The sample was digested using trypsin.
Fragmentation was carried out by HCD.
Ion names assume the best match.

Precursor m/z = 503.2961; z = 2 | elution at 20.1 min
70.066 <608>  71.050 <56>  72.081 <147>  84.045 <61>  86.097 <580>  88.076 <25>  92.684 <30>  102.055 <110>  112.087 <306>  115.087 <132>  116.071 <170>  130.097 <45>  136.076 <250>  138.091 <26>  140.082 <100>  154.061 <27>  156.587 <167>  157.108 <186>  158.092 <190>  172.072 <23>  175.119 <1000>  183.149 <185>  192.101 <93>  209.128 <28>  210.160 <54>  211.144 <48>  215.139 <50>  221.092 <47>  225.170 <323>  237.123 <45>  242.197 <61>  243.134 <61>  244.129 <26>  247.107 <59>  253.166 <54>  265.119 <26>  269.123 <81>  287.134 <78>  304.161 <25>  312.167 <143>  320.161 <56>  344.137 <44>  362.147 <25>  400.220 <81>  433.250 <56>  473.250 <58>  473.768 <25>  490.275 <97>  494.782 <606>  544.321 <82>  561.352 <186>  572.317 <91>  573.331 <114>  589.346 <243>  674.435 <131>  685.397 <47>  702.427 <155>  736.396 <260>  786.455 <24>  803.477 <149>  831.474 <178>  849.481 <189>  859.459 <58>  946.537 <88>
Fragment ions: {"175.119": "y1", "304.161": "y2", "573.331": "y5", "736.396": "y6", "849.481": "y7", "433.250": "b3", "490.275": "b4", "589.346": "b5", "702.427": "b6", "831.474": "b7", "157.108": "y1-H2O", "158.092": "y1-NH3", "287.134": "y2-NH3", "400.220": "y3-NH3", "253.166": "b2-NH3", "473.250": "b4-NH3", "572.317": "b5-NH3", "685.397": "b6-NH3", "242.197": "a2", "561.352": "a5", "674.435": "a6", "803.477": "a7", "494.782": "prec-NH3++", "215.139": "internal LE-CO", "221.092": "internal YG", "243.134": "internal LE", "320.161": "internal YGV", "72.081": "immonium V", "84.045": "immonium E-H2O", "86.097": "immonium L/I", "102.055": "immonium E", "112.087": "immonium R-NH3", "136.076": "immonium Y"}
Rank 1: RIYGVLER (prob. 70%); or RLYGVLER (prob. 30%)
Precursor neutral mass: 1004.578 Da